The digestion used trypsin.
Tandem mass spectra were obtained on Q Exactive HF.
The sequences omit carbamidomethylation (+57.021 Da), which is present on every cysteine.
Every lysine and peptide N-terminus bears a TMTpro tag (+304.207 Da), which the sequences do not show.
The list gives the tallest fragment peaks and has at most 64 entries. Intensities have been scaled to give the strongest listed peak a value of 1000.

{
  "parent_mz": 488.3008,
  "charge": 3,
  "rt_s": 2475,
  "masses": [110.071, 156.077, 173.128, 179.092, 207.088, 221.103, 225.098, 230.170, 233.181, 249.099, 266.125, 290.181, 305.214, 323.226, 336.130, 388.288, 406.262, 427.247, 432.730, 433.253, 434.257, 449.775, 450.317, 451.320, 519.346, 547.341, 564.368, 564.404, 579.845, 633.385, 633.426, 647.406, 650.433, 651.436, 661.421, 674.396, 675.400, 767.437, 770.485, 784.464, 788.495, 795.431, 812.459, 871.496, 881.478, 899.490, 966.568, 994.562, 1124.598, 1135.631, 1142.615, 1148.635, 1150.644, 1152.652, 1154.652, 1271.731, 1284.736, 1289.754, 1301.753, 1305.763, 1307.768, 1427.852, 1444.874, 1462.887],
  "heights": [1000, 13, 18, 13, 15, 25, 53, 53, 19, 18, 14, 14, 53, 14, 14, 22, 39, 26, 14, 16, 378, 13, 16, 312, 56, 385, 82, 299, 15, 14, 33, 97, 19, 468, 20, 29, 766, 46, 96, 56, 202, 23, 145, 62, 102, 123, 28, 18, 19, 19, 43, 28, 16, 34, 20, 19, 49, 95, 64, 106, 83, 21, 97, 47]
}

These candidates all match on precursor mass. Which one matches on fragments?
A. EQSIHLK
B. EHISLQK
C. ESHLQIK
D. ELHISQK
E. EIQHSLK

E.

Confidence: 0.99
Peak annotations:
| m/z | ion |
|---|---|
| 110.07 | imm(H) |
| 207.09 | int(HS-H2O) |
| 225.10 | int(HS) |
| 266.13 | int(QH) |
| 305.21 | tag ion |
| 406.26 | a1 |
| 434.26 | b1 |
| 449.78 | y5-H2O++ |
| 451.32 | y1 |
| 519.35 | a2 |
| 547.34 | b2 |
| 564.40 | y2 |
| 633.43 | y3-H2O |
| 647.41 | a3 |
| 651.44 | y3 |
| 675.40 | b3 |
| 770.49 | y4-H2O |
| 784.46 | a4 |
| 788.50 | y4 |
| 795.43 | b4-NH3 |
| 812.46 | b4 |
| 871.50 | a5 |
| 881.48 | b5-H2O |
| 899.49 | b5 |
| 994.56 | b6-H2O |
| 1462.89 | parent |